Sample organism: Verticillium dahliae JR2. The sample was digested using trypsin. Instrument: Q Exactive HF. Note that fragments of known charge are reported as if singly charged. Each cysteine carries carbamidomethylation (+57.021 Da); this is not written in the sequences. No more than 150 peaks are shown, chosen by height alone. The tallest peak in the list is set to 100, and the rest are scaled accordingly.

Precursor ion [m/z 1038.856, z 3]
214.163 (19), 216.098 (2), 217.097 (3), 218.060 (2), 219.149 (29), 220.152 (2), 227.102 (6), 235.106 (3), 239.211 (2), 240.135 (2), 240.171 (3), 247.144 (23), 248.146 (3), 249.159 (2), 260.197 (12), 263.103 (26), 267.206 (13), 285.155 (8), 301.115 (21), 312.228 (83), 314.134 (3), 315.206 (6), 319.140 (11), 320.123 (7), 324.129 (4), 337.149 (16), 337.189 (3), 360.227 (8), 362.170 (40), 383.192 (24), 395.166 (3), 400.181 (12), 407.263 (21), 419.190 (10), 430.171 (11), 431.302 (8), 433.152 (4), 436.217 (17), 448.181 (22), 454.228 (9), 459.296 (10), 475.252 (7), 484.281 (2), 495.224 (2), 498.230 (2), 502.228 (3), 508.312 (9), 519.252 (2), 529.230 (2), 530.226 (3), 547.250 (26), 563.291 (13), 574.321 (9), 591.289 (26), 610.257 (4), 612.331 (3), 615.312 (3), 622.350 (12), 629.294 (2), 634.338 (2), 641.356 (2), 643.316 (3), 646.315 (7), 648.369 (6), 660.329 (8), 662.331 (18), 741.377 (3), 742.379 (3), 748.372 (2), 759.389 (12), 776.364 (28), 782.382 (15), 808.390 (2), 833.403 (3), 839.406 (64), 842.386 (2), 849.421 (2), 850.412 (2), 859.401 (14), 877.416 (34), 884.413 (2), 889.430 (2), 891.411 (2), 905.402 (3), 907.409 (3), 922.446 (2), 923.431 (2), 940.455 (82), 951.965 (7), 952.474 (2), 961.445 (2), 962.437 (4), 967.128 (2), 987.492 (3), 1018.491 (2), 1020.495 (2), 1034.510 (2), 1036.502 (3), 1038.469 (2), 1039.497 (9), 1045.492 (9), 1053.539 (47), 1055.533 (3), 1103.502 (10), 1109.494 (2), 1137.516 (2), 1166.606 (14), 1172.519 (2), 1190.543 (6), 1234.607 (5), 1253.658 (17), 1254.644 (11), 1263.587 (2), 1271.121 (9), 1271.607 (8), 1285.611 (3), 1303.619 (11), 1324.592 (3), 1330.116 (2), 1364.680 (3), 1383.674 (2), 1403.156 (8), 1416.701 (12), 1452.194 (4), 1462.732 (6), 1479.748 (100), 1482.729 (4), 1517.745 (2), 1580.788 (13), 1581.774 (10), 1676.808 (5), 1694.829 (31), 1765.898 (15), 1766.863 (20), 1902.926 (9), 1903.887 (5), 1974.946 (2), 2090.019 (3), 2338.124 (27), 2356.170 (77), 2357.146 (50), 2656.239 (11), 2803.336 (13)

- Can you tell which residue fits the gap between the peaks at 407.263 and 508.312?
  The spacing of 101.049 matches threonine (T), whose residue mass is 101.048.

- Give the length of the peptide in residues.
  The peptide is 29 residues long.

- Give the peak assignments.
  y2: 260.197
y3: 407.263
y4: 508.312
y5: 622.350
y6: 782.382
y7: 839.406
y8: 940.455
y9: 1053.539
y10: 1166.606
y11: 1253.658
y13: 1479.748
y14: 1580.788
y15: 1694.829
y16: 1765.898
y17: 1902.926
y17 2+: 951.965
y18 2+: 987.492
y22: 2356.170
y24 2+: 1271.121
y25: 2656.239
y26: 2803.336
b3: 312.228
b4: 459.296
b5: 574.321
b7: 759.389
y8-H2O: 922.446
y8-NH3: 923.431
y9-NH3: 1036.502
y12-H2O: 1364.680
y13-NH3: 1462.732
y15-H2O: 1676.808
y22-H2O: 2338.124
b7-H2O: 741.377
b7-NH3: 742.379
b15-NH3: 1517.745
a4: 431.302
internal-NT: 216.098
internal-GC: 218.060
internal-VF-CO: 219.149
internal-PE: 227.102
internal-FD-CO: 235.106
internal-VF: 247.144
internal-FD: 263.103
internal-DGQ: 301.115
internal-PES: 314.134
internal-FDG: 320.123
internal-DAH: 324.129
internal-IVF: 360.227
internal-VFD: 362.170
internal-PGID: 383.192
internal-DAHA: 395.166
internal-VFDG: 419.190
internal-TGCN: 433.152
internal-FDGQ: 448.181
internal-PGIDA: 454.228
internal-IVFD: 475.252
internal-PGIDAH: 591.289
internal-VF-CO M+1: 220.152
internal-VF M+1: 248.146
y17 2+ M+1: 952.474

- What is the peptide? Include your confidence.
  VIVFDGQPGIDAHANTPESLLTGCNTFLK
Chance of being right: 99%

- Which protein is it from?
  Translation initiation factor RLI1 (BJF96_g2267, A0A2J8FH01), residues 535 to 563.

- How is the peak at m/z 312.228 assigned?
  The peak at m/z 312.228 is the ion b3, which here means the first 3 residues (VIV), charge 1+.

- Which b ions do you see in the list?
  b3, b4, b5 and b7.